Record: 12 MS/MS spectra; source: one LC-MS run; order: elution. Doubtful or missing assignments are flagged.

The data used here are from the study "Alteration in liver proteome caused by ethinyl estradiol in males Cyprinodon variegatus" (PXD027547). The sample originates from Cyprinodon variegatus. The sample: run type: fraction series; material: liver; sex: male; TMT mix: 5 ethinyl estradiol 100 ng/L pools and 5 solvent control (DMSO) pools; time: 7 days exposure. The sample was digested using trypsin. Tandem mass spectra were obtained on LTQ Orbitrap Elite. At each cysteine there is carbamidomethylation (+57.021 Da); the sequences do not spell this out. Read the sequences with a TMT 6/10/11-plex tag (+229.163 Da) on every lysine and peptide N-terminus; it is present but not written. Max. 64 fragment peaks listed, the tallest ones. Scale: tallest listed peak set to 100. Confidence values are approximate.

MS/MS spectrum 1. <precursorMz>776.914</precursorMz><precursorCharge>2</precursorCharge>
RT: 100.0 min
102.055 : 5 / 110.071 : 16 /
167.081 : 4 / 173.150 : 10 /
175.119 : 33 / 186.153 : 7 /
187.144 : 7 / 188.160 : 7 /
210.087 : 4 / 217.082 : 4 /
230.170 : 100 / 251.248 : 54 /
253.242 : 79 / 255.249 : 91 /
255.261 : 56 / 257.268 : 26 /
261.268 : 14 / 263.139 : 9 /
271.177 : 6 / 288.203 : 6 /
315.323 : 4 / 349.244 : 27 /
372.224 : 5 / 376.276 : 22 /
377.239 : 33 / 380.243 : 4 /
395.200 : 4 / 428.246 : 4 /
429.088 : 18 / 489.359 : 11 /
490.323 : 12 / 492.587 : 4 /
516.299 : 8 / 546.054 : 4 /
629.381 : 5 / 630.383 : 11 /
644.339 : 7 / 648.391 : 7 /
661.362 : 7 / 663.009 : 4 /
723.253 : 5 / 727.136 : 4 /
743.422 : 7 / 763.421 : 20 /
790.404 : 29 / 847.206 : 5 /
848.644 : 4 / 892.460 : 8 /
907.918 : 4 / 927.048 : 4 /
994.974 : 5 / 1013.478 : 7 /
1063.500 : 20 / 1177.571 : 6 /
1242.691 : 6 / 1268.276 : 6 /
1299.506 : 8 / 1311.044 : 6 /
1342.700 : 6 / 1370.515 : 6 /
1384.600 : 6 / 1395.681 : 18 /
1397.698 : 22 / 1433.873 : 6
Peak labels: 102.06 immonium E, 175.12 y1, 230.17 whole tag, 271.18 y2-NH3, 288.20 y2, 349.24 a1, 372.22 y3-NH3, 377.24 b1, 490.32 b2, 630.38 b4-H2O, 644.34 y6-NH3, 648.39 b4, 661.36 y6, 763.42 b5, 790.40 y7, 892.46 b6, 1063.50 y10
Putative IDs:
- FIGTDENGTTLR: probable, 95%
Calculated monoisotopic mass: 1551.8096 Da; Bonds covered: 7 of 11; Neutral mass: 1551.813 Da; Residues whose order the peaks leave open: G3-T4, N7-T10

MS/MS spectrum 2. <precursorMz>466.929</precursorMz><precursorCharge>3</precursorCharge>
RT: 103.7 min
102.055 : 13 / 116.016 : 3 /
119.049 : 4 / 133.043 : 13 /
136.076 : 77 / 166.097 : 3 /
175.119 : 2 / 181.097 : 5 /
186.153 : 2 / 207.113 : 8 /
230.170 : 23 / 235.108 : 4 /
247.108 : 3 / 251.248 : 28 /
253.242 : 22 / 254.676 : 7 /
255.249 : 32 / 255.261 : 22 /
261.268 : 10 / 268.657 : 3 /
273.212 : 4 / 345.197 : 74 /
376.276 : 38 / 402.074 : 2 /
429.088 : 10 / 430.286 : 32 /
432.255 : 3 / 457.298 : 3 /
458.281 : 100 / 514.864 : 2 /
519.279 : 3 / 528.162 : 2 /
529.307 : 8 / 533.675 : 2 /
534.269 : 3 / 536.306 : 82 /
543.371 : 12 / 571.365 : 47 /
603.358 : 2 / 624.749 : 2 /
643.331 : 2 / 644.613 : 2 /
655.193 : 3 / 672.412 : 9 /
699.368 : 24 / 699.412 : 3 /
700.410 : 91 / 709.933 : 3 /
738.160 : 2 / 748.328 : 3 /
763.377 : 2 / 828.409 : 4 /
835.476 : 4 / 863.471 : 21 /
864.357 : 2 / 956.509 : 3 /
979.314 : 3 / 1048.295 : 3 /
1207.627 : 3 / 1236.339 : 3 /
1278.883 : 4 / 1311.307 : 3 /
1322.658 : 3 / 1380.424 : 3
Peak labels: 102.06 immonium E, 133.04 immonium C(cam), 136.08 immonium Y, 230.17 whole tag, 268.66 y2^2, 345.20 b1, 376.28 y1, 430.29 a2, 458.28 b2, 519.28 y2-NH3, 536.31 y2, 543.37 a3, 571.37 b3, 672.41 a4, 699.37 y3, 700.41 b4, 828.41 y4, 835.48 a5, 863.47 b5
Putative IDs:
- DLIEYCK: probable, 90%
Calculated monoisotopic mass: 1397.7630 Da; Bonds covered: 6 of 6; Neutral mass: 1397.765 Da; Residues whose order the peaks leave open: none

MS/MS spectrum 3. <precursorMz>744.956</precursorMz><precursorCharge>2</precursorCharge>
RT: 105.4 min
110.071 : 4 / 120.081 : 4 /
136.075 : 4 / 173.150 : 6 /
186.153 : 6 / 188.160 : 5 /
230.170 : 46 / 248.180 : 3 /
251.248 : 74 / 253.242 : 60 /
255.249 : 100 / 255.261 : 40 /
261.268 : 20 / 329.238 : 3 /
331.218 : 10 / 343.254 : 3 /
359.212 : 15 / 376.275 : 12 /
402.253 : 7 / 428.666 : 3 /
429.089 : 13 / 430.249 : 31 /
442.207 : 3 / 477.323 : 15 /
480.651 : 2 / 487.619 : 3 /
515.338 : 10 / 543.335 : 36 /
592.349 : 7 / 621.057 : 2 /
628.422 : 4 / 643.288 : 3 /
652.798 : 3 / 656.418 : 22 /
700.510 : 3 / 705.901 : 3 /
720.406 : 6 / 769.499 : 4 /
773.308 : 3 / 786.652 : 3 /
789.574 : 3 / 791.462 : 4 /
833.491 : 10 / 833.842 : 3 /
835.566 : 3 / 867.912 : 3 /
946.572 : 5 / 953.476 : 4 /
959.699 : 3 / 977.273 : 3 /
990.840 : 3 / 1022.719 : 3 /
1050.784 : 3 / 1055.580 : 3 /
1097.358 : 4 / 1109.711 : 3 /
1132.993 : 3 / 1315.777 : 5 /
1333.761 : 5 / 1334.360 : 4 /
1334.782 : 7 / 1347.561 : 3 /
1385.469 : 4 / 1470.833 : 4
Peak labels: 230.17 whole tag, 331.22 a1, 359.21 b1, 376.28 y1, 402.25 a2, 430.25 b2, 477.32 y2, 515.34 a3, 543.34 b3, 592.35 y3, 628.42 a4, 656.42 b4, 720.41 y4, 769.50 b5, 833.49 y5, 946.57 y6
Putative IDs:
- EAIILQDTK: confident, 98%
Calculated monoisotopic mass: 1487.8965 Da; Bonds covered: 8 of 8; Neutral mass: 1487.897 Da; Residues whose order the peaks leave open: none

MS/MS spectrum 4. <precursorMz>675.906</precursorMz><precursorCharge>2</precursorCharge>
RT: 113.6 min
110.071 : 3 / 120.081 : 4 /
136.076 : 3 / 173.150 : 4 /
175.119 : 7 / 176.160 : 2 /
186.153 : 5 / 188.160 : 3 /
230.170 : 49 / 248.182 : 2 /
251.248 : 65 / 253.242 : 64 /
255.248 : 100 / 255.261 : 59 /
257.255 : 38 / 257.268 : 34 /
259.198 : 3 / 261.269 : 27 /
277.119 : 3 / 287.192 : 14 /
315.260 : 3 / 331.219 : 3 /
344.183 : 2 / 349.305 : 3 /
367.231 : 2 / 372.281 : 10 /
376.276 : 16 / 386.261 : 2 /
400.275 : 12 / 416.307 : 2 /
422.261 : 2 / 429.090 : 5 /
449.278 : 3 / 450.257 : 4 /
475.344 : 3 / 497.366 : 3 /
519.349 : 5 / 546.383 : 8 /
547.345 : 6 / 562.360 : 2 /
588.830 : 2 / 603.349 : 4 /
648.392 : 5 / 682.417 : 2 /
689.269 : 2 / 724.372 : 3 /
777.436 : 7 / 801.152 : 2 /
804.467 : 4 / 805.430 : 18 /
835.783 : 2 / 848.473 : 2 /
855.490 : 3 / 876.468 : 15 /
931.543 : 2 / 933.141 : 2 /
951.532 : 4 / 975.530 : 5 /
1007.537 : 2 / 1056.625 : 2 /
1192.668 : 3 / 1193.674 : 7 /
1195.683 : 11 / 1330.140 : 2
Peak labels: 120.08 immonium F, 230.17 whole tag, 259.20 a1, 287.19 b1, 372.28 a2, 376.28 y1, 400.28 b2, 475.34 y2, 519.35 a3, 546.38 y3, 547.35 b3, 777.44 a5, 804.47 y5, 805.43 b5, 848.47 a6, 876.47 b6, 951.53 y6, 975.53 b7
Putative IDs:
- GLFEEAVK: likely, 75%
- another sequence or form: unlikely, 25%
Neutral mass: 1349.797 Da

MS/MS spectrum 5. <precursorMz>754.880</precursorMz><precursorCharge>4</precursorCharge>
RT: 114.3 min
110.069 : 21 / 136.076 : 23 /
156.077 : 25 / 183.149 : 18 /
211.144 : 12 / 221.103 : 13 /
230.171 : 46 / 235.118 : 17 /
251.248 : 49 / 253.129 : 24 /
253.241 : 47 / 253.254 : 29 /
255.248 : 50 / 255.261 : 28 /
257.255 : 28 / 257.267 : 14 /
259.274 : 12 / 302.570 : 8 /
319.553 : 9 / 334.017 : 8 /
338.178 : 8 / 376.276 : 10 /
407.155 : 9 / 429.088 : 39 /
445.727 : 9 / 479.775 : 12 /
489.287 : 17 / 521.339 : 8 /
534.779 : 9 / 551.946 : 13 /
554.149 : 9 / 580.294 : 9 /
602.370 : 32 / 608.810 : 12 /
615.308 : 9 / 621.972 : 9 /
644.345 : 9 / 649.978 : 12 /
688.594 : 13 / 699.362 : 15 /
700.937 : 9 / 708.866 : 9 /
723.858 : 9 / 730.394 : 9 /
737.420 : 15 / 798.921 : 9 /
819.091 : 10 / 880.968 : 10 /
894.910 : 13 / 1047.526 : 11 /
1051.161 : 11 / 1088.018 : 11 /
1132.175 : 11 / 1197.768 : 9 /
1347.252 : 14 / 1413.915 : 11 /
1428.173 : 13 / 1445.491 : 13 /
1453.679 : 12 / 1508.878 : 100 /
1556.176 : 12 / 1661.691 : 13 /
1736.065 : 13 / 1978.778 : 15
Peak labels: nothing assigned
Putative IDs: unassigned
Neutral mass: 3015.491 Da

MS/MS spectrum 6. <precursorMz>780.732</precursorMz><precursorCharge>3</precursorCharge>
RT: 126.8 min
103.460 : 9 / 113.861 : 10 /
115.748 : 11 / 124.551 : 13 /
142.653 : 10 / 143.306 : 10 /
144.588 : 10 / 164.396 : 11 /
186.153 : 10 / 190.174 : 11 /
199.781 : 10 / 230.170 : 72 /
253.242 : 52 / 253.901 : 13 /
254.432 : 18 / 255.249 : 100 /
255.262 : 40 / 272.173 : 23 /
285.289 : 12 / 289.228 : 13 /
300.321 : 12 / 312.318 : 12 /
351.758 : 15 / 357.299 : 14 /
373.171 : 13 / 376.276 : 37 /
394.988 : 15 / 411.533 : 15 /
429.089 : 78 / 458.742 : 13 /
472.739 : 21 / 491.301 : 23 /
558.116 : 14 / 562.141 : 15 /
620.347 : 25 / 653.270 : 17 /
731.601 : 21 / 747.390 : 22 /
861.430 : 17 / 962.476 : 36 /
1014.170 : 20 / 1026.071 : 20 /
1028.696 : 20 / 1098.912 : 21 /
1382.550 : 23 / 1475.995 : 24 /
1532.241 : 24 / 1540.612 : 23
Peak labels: 230.17 whole tag, 376.28 y1, 491.30 y2, 620.35 y3, 747.39 b4, 861.43 b5, 962.48 b6
Putative IDs:
- WTTENTLGTEVCVEDK: probable, 90%
Calculated monoisotopic mass: 2339.1721 Da; Bonds covered: 6 of 15; Neutral mass: 2339.174 Da; Residues whose order the peaks leave open: W1-E4, L7-V13

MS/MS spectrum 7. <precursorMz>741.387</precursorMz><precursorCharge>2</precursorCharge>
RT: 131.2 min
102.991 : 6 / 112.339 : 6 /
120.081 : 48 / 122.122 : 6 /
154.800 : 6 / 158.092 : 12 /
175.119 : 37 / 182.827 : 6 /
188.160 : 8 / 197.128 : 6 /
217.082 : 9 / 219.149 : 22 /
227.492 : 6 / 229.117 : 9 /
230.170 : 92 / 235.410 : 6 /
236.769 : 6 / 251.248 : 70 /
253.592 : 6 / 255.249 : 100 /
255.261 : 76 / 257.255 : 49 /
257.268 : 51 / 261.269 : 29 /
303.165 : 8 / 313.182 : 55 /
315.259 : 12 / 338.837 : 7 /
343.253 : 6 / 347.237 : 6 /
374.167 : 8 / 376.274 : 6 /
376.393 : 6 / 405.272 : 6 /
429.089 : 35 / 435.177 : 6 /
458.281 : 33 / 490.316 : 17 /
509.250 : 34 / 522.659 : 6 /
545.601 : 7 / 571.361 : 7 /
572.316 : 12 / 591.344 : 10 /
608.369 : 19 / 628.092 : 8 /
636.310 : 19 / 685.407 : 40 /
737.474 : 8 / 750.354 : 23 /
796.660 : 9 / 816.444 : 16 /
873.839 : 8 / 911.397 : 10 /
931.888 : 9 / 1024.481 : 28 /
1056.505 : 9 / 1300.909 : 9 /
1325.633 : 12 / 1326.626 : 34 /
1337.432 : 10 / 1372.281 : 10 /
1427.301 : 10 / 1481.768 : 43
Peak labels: 120.08 immonium F, 158.09 y1-NH3, 175.12 y1, 230.17 whole tag, 315.26 a1, 343.25 b1, 374.17 y3-NH3, 458.28 b2, 571.36 b3, 685.41 b4, 816.44 b5, 911.40 y8, 1024.48 y9
Putative IDs:
- IDINMAGFSER: probable, 90%
Calculated monoisotopic mass: 1480.7547 Da; Bonds covered: 6 of 10; Neutral mass: 1480.759 Da; Residues whose order the peaks leave open: A6-E10

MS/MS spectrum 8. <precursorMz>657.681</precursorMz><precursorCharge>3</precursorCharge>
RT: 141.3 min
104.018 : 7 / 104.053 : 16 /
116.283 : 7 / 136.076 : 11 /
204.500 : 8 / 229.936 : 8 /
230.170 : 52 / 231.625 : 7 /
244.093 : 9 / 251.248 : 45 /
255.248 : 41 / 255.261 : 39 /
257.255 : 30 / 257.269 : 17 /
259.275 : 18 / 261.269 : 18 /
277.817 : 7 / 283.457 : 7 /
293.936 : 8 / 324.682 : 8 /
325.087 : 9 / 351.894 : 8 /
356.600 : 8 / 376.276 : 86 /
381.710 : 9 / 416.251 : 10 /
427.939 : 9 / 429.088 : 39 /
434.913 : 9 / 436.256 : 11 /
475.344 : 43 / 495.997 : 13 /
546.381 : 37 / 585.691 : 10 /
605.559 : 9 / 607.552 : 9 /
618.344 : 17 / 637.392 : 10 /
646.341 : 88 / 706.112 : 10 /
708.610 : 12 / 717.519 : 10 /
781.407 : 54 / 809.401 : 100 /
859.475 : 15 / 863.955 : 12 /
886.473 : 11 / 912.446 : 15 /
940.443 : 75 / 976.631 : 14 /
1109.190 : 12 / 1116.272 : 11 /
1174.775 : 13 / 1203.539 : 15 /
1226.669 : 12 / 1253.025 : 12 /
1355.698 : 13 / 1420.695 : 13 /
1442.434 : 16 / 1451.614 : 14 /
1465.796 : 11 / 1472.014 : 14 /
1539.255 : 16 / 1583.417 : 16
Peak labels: 104.05 immonium M, 136.08 immonium Y, 230.17 whole tag, 376.28 y1, 416.25 b1, 475.34 y2, 546.38 y3, 618.34 a3, 646.34 b3, 781.41 a4, 809.40 b4, 912.45 a5, 940.44 b5
Putative IDs:
- WTEYMLEDQAVK: probable, 95%
Calculated monoisotopic mass: 1970.0225 Da; Bonds covered: 7 of 11; Neutral mass: 1970.021 Da; Residues whose order the peaks leave open: T2-E3, L6-Q9

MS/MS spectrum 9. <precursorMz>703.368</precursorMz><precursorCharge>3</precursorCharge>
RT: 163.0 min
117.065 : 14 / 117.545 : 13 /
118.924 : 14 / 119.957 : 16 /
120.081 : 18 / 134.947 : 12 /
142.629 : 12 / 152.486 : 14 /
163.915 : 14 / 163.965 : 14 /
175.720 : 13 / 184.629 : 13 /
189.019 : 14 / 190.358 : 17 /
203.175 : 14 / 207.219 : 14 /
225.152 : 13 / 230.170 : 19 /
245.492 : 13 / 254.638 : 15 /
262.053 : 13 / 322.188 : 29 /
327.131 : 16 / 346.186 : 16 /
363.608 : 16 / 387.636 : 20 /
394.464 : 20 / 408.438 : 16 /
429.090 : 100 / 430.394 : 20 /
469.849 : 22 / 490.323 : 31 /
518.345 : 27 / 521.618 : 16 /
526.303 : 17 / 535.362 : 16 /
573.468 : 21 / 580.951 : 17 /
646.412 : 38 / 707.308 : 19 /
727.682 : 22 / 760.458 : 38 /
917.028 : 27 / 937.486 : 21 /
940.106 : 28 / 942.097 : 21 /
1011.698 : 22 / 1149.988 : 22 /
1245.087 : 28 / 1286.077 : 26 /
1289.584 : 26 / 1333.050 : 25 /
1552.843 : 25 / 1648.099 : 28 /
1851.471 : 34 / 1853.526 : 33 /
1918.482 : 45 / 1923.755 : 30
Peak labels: 120.08 immonium F, 230.17 whole tag, 322.19 y2, 490.32 b2, 646.41 b4, 760.46 b5
Putative IDs:
- LFVGNLPNDITEEDFR: possible, 55%
- another sequence or form: possible, 45%
Neutral mass: 2107.082 Da

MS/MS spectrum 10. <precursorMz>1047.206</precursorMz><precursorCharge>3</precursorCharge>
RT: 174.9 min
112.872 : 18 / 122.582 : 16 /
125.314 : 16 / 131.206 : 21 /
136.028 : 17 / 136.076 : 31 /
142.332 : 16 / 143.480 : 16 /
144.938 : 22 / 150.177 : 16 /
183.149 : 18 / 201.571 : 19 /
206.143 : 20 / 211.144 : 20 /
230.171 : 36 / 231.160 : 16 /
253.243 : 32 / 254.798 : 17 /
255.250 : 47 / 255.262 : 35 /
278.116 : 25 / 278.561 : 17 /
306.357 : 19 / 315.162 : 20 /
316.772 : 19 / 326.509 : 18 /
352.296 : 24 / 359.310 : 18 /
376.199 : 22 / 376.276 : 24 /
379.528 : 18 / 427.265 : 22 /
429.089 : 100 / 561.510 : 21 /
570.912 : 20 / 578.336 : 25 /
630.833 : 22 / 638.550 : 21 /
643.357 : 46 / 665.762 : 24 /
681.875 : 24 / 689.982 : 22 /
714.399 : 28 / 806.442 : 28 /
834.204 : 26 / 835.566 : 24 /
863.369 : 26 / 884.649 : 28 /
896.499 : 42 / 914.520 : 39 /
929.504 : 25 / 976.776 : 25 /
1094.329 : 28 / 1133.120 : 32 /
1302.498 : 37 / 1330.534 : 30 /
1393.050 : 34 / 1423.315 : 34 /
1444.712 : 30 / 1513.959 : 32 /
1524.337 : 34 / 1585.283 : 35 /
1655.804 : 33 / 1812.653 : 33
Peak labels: 136.08 immonium Y, 230.17 whole tag, 376.28 y1, 578.34 y3, 643.36 b4, 714.40 b5, 806.44 y5, 896.50 b7-H2O, 914.52 b7
Putative IDs:
- LQGDALSVGGYEQNPIFWEEVSDK: likely, 70%
- another sequence or form: unlikely, 30%
Neutral mass: 3138.596 Da

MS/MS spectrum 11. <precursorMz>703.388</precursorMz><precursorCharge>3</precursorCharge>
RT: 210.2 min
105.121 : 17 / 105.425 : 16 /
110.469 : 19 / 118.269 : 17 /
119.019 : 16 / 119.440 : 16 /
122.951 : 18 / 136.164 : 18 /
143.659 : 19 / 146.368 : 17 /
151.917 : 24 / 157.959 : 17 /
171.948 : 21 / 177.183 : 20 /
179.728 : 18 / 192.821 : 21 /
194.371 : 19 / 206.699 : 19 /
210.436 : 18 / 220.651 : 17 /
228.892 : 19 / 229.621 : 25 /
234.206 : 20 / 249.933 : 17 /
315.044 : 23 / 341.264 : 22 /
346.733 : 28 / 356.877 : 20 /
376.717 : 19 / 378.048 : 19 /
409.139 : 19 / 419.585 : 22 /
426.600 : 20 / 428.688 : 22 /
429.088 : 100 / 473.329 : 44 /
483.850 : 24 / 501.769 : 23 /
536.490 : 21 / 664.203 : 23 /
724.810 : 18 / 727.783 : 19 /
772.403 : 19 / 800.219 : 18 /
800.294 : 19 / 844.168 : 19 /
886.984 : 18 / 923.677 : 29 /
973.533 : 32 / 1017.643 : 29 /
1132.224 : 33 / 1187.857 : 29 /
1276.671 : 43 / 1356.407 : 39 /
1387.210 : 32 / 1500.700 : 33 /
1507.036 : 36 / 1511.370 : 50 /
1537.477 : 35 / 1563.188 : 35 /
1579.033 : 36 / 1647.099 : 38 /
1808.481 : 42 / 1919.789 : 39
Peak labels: nothing assigned
Putative IDs: unidentified
Neutral mass: 2107.142 Da

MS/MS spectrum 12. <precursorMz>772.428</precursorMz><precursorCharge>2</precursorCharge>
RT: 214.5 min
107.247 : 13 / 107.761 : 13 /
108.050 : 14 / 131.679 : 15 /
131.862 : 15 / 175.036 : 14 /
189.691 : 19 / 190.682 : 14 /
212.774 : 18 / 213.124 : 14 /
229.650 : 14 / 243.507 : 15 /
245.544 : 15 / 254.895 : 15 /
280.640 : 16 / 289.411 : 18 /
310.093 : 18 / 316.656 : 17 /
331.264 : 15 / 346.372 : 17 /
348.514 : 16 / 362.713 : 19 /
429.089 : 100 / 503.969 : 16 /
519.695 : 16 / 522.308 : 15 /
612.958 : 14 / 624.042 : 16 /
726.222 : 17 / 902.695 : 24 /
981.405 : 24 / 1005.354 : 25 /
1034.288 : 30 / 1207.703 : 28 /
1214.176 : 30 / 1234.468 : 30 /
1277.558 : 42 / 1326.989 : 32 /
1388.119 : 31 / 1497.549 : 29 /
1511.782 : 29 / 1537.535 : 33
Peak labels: nothing assigned
Putative IDs: unidentified
Neutral mass: 1542.841 Da